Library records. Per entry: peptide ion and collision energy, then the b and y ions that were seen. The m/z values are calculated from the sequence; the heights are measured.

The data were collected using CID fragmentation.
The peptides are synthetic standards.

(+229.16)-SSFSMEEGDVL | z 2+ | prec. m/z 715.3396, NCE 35
532.261 12 y(5)
551.303 25 b(3)
638.335 12 b(4)
661.304 12 y(6)
769.375 37 b(5)
879.376 6 y(8)
898.418 50 b(6)
1027.460 19 b(7)
1199.509 100 b(9)

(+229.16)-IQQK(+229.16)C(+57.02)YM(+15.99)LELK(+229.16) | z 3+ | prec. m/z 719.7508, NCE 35
343.254 36 b(1)
376.276 50 y(1)
439.765 1 y(5)++
471.313 21 b(2)
478.818 37 b(4)++
489.360 86 y(2)
558.834 61 b(5)++
599.371 20 b(3)
601.312 4 y(7)++
618.402 62 y(3)
640.365 80 b(6)++
731.486 51 y(4)
770.425 25 b(8)++
779.940 13 y(8)++
834.946 100 b(9)++
843.970 18 y(9)++
878.522 13 y(5)
891.488 45 b(10)++
907.999 78 y(10)++
956.629 7 b(4)
1041.585 8 y(6)
1116.660 3 b(5)
1201.616 8 y(7)
1279.723 4 b(6)
1781.969 1 b(10)

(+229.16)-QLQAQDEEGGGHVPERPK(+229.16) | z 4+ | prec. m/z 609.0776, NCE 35
315.218 10 y(3)++
358.229 11 b(1)
364.556 5 y(7)+++
376.276 1 y(1)
383.563 5 y(8)+++
402.570 8 y(9)+++
421.577 1 y(10)+++
428.266 30 y(5)++
464.591 20 y(11)+++
471.313 22 b(2)
473.328 7 y(2)
477.800 13 y(6)++
507.605 19 y(12)+++
546.330 39 y(7)++
574.841 12 y(8)++
588.634 13 y(14)+++
599.371 55 b(3)
603.351 18 y(9)++
629.430 2 y(3)
631.862 100 y(10)++
654.999 9 y(16)+++
670.409 36 b(4)
692.694 2 y(17)+++
696.383 57 y(11)++
740.355 10 b(12)++
760.905 44 y(12)++
789.889 9 b(13)++
798.467 35 b(5)
818.418 64 y(13)++
855.525 7 y(5)
882.447 8 y(14)++
902.937 2 b(15)++
913.494 17 b(6)
917.966 3 y(15)++
1042.537 7 b(7)
1171.579 4 b(8)

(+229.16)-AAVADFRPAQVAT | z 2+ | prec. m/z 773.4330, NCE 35
301.207 4 b(1)
372.244 5 b(2)
480.777 2 b(7)++
542.350 5 b(4)
586.320 2 y(6)
628.851 3 b(10)++
657.377 80 b(5)
678.385 6 b(11)++
742.421 3 y(7)
804.445 2 b(6)
889.489 100 y(8)
960.546 4 b(7)
1004.516 5 y(9)
1174.621 4 y(11)
1245.659 6 y(12)

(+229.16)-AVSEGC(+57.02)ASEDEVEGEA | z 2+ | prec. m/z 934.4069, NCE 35
301.207 11 b(1)
400.276 49 b(2)
405.162 14 y(4)
487.308 17 b(3)
504.230 9 y(5)
616.350 40 b(4)
633.273 3 y(6)
673.372 14 b(5)
748.300 14 y(7)
833.402 31 b(6)
877.342 14 y(8)
904.440 89 b(7)
964.374 20 y(9)
991.472 26 b(8)
1035.411 9 y(10)
1120.514 51 b(9)
1195.442 3 y(11)
1235.541 17 b(10)
1252.463 14 y(12)
1364.584 40 b(11)
1381.506 3 y(13)
1463.652 100 b(12)
1468.538 23 y(14)
1567.606 3 y(15)
1592.695 26 b(13)
1649.716 6 b(14)

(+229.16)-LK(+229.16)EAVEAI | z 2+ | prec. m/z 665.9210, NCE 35
343.254 1 b(1)
450.800 20 b(4)++
500.334 29 b(5)++
564.855 100 b(6)++
600.374 79 b(7)++
829.555 1 b(3)
900.592 3 b(4)
988.588 3 y(7)
999.660 5 b(5)
1128.703 2 b(6)

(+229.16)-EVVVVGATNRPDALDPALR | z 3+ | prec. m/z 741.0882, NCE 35
359.240 1 y(3)
456.293 75 y(4)
458.281 3 b(2)
557.350 3 b(3)
627.872 3 b(10)++
656.418 3 b(4)
705.378 2 y(13)++
733.889 9 y(14)++
755.486 7 b(5)
812.508 1 b(6)
825.972 2 b(14)++
882.492 6 y(17)++
883.486 100 b(15)++
883.545 85 b(7)
932.012 2 b(16)++
967.521 3 y(9)
1024.073 3 b(18)++